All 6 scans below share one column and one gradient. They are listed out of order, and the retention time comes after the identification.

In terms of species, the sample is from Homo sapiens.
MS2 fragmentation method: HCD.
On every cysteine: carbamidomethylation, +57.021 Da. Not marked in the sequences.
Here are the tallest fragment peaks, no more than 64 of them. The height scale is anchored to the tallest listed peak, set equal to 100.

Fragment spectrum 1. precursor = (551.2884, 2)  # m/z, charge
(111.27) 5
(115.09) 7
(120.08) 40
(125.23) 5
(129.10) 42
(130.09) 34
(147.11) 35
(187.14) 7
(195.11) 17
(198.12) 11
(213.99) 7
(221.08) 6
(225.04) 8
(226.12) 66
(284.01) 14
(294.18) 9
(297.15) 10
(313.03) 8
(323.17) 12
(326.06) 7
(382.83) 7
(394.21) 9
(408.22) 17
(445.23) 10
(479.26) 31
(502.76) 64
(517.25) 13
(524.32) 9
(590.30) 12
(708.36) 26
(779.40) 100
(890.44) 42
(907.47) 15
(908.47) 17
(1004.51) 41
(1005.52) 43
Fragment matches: {"147.11": "y1+", "294.18": "y2+", "408.22": "y4+", "479.26": "y5+", "708.36": "y7+", "779.40": "y8+", "907.47": "y9+", "1004.51": "y10+", "502.76": "y10++", "195.11": "b2+", "323.17": "b3+", "394.21": "b4+", "129.10": "y1-H2O+", "130.09": "y1-NH3+", "590.30": "y6-NH3+", "890.44": "y9-NH3+", "445.23": "y9-H2O++", "198.12": "PQ-CO internal", "226.12": "PQ internal", "297.15": "PQA internal", "120.08": "imm. F", "908.47": "y9+ M+1", "1005.52": "y10+ M+1"}
Best hit: PPQATQAGGFK
ID confidence: firm, 99%
Recorded at 30.5 min

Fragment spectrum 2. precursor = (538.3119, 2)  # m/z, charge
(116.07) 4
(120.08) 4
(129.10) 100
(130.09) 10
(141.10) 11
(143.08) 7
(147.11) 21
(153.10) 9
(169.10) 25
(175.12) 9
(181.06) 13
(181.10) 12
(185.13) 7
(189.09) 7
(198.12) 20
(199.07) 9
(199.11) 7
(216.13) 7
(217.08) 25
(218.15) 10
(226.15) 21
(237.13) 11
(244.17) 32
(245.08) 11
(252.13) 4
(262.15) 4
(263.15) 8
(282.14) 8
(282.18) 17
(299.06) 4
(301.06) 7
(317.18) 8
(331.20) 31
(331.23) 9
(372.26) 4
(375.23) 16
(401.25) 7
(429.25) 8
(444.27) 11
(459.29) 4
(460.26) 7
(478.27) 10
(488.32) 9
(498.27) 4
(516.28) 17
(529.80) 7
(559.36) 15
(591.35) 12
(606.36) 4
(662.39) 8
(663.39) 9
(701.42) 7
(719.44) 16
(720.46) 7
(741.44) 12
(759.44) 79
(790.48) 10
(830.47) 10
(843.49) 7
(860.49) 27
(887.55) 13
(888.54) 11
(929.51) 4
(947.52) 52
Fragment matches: {"147.11": "y1+", "244.17": "y2+", "331.20": "y3+", "478.27": "y4+", "591.35": "y5+", "662.39": "y6+", "759.44": "y7+", "860.49": "y8+", "947.52": "y9+", "216.13": "b2+", "317.18": "b3+", "929.51": "b9+", "129.10": "y1-H2O+", "130.09": "y1-NH3+", "226.15": "y2-H2O+", "460.26": "y4-H2O+", "198.12": "b2-H2O+", "199.11": "b2-NH3+", "529.80": "precursor-NH3++", "282.18": "PAL internal", "429.25": "PALF internal", "516.28": "PALFS internal", "120.08": "imm. F"}
Best hit: KSTPALFSPK
ID confidence: firm, 99%
Recorded at 36.6 min

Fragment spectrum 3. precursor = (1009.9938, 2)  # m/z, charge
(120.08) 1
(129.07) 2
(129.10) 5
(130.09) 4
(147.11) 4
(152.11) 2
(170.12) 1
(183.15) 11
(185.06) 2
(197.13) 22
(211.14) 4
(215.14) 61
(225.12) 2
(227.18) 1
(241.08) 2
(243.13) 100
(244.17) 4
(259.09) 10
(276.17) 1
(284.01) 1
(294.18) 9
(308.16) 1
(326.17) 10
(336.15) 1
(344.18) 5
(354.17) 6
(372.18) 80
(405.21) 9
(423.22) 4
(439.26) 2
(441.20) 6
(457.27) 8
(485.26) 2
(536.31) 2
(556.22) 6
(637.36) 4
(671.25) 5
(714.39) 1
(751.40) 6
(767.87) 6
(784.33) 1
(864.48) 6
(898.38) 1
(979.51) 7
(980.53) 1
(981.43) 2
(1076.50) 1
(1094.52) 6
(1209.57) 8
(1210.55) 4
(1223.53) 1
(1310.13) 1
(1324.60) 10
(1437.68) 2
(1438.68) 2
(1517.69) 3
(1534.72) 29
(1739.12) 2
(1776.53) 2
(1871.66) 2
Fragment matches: {"147.11": "y1+", "294.18": "y2+", "423.22": "y3+", "536.31": "y4+", "637.36": "y5+", "751.40": "y6+", "864.48": "y7+", "979.51": "y8+", "1209.57": "y10+", "1324.60": "y11+", "1437.68": "y12+", "1534.72": "y13+", "767.87": "y13++", "243.13": "b2+", "372.18": "b3+", "485.26": "b4+", "129.10": "y1-H2O+", "130.09": "y1-NH3+", "276.17": "y2-H2O+", "405.21": "y3-H2O+", "1517.69": "y13-NH3+", "225.12": "b2-H2O+", "354.17": "b3-H2O+", "215.14": "a2+", "344.18": "a3+", "457.27": "a4+", "183.15": "IP-CO internal", "211.14": "IP internal", "241.08": "EE-H2O internal", "259.09": "EE internal", "326.17": "PLD internal", "439.26": "IPLD internal", "441.20": "PLDD internal", "556.22": "PLDDD internal", "671.25": "PLDDDD internal", "120.08": "imm. F", "1438.68": "y12+ M+1"}
Best hit: LEEIPLDDDDLNTIEFK
ID confidence: firm, 99%
Recorded at 53.4 min

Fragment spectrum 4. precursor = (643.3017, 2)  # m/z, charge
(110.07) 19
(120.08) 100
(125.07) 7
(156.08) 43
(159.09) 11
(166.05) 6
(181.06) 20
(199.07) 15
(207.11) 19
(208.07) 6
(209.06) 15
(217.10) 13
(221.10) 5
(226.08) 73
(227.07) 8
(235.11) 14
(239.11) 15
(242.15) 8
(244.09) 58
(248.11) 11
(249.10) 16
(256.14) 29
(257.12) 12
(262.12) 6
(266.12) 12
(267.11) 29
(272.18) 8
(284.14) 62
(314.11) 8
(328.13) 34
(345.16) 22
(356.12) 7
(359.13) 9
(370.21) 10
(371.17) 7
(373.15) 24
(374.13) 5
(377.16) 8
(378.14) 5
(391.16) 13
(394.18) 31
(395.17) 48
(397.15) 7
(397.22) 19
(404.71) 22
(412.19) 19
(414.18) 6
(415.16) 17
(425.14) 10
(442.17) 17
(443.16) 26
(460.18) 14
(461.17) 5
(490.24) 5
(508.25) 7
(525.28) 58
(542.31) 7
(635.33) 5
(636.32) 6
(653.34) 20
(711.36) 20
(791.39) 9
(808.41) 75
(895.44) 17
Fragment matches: {"156.08": "y1+", "284.14": "y2+", "412.19": "y3+", "525.28": "y4+", "711.36": "y5+", "808.41": "y6+", "404.71": "y6++", "895.44": "y7+", "244.09": "b2+", "391.16": "b3+", "266.12": "y2-H2O+", "267.11": "y2-NH3+", "394.18": "y3-H2O+", "395.17": "y3-NH3+", "508.25": "y4-NH3+", "791.39": "y6-NH3+", "226.08": "b2-H2O+", "227.07": "b2-NH3+", "373.15": "b3-H2O+", "374.13": "b3-NH3+", "460.18": "b4-H2O+", "461.17": "b4-NH3+", "207.11": "FS-CO internal", "217.10": "FS-H2O internal", "235.11": "FS internal", "242.15": "IQ internal", "257.12": "QQ internal", "262.12": "NF internal", "370.21": "IQQ internal", "371.17": "SPW internal", "397.22": "PWI internal", "653.34": "PWIQQ internal", "110.07": "imm. H", "120.08": "imm. F", "159.09": "imm. W"}
Best hit: ENFSPWIQQH
ID confidence: firm, 99%
Recorded at 45.6 min

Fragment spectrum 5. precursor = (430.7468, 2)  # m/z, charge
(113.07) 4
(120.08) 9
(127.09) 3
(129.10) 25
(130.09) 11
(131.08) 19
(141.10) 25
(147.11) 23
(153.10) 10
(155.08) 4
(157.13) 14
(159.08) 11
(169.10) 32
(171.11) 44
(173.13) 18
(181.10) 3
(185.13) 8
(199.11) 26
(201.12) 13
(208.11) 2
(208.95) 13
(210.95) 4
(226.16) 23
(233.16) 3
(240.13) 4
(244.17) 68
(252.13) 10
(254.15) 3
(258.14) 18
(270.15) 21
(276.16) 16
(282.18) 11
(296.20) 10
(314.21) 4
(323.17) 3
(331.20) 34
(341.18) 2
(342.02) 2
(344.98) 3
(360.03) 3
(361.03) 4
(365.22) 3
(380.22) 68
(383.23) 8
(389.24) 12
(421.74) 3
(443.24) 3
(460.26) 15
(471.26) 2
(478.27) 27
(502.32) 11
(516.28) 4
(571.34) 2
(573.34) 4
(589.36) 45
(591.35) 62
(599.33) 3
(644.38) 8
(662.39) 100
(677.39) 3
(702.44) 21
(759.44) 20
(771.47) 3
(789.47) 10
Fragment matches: {"147.11": "y1+", "244.17": "y2+", "331.20": "y3+", "478.27": "y4+", "591.35": "y5+", "662.39": "y6+", "759.44": "y7+", "380.22": "y7++", "199.11": "b2+", "270.15": "b3+", "383.23": "b4+", "129.10": "y1-H2O+", "130.09": "y1-NH3+", "226.16": "y2-H2O+", "460.26": "y4-H2O+", "573.34": "y5-H2O+", "644.38": "y6-H2O+", "181.10": "b2-H2O+", "252.13": "b3-H2O+", "365.22": "b4-H2O+", "171.11": "a2+", "421.74": "precursor-H2O++", "141.10": "PA-CO internal", "157.13": "AL-CO internal", "169.10": "PA internal", "185.13": "AL internal", "282.18": "PAL internal", "516.28": "PALFS internal", "120.08": "imm. F"}
Best hit: TPALFSPK
ID confidence: firm, 99%
Recorded at 40.5 min

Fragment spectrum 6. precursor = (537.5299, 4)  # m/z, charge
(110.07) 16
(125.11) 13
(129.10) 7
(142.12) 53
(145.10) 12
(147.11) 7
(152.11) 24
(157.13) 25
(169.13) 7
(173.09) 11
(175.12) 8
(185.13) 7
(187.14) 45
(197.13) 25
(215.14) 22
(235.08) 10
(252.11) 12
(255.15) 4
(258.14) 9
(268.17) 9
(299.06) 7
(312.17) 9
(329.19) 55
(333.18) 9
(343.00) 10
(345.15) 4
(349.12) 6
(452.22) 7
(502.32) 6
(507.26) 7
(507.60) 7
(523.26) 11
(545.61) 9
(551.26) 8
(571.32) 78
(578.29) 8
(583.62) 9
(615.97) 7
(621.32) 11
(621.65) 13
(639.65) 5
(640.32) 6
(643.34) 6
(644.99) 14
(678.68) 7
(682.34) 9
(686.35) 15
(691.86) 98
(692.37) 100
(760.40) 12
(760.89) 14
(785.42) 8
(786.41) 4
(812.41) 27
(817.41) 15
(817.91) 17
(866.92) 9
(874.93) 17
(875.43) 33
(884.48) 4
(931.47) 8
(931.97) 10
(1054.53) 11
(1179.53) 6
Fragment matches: {"785.42": "y7+", "884.48": "y8+", "643.34": "y11++", "691.86": "y12++", "760.40": "y13++", "507.26": "y13+++", "817.41": "y14++", "874.93": "y15++", "583.62": "y15+++", "931.47": "y16++", "621.32": "y16+++", "644.99": "y17+++", "678.68": "y18+++", "215.14": "b2+", "197.13": "b2-H2O+", "268.17": "b3-H2O+", "187.14": "a2+", "110.07": "imm. H", "507.60": "y13+++ M+1", "621.65": "y16+++ M+1", "692.37": "y12++ M+1", "760.89": "y13++ M+1", "817.91": "y14++ M+1", "875.43": "y15++ M+1", "931.97": "y16++ M+1"}
Best hit: LTAIDNHPMNRVLGFGTKY
ID confidence: good, 90%
Recorded at 41.8 min